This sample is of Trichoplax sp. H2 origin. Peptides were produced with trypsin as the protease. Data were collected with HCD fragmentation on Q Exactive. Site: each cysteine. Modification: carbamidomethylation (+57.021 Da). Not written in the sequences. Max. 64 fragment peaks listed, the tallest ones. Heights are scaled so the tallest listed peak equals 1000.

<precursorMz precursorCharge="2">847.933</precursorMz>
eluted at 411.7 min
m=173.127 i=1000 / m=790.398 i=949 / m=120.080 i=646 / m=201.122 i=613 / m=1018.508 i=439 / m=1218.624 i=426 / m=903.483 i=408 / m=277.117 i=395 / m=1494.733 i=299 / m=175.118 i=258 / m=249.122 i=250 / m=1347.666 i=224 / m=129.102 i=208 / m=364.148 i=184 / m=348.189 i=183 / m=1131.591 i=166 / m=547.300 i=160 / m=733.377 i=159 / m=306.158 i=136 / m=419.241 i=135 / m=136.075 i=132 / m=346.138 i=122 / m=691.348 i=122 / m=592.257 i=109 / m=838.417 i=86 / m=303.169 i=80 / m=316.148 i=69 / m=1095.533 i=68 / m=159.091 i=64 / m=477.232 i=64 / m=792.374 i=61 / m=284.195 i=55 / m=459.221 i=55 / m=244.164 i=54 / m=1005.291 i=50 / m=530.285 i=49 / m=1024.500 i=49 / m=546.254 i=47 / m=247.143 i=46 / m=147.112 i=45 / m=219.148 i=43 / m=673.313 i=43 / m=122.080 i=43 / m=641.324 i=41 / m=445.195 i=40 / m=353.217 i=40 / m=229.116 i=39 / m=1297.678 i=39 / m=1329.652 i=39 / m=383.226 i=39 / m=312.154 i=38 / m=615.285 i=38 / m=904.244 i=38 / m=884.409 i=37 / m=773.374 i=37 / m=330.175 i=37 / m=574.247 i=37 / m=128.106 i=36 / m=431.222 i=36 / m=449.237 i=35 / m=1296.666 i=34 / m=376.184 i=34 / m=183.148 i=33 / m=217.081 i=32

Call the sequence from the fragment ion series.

Precursor neutral mass is 1693.851 Da (m/z 847.933, charge state 2+).

We read the y series from the C-terminus, starting from water plus a proton (19.018):
y1 175.118: +156.100 = R
y2 306.158: +131.040 = M
y3 419.241: +113.083 = L/I
y4 547.300: +128.059 = Q
y5 733.377: +186.077 = W
y6 790.398: +57.021 = G
y7 903.483: +113.085 = L/I
y8 1018.508: +115.025 = D
y9 1131.591: +113.083 = L/I
y10 1218.624: +87.033 = S
y11 1347.666: +129.042 = E
y12 1494.733: +147.067 = F
How far from the last y ion to MH+? 200.13 = a gap that could be L/I + S, or T + V

Take a proton (1.007) as the start and read the b series from the N-terminus:
b2 201.122: +200.115 = a gap that could be L/I + S, or T + V
b3 348.189: +147.067 = F
b4 477.232: +129.043 = E
b? 792.374: +315.142 = residues not identified by this step

Sequence with mass gaps: [gap 200.115]FESLDLGWQLMR. Read L as L or I.

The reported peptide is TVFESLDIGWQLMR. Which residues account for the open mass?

- TV: calculated 200.116, observed 200.115
Whole peptide: calculated 1693.850 Da, measured 1693.851.

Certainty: firm
Fragment assignments:
mz,ion
173.127,a2+
790.398,y6+
120.080,imm. F
201.122,b2+
1018.508,y8+
1218.624,y10+
903.483,y7+
277.117,int FE
1494.733,y12+
175.118,y1+
249.122,int FE-CO
1347.666,y11+
364.148,int FES
348.189,b3+
1131.591,y9+
547.300,y4+
733.377,y5+
306.158,y2+
419.241,y3+
346.138,int FES-H2O
316.148,int SLD
159.091,imm. W
477.232,b4+
792.374,b7+
459.221,b4-H2O+
546.254,b5-H2O+
247.143,int VF
219.148,int VF-CO
229.116,int LD
1329.652,y11-H2O+
773.374,y6-NH3+
449.237,a4+
376.184,int VFE
217.081,int ES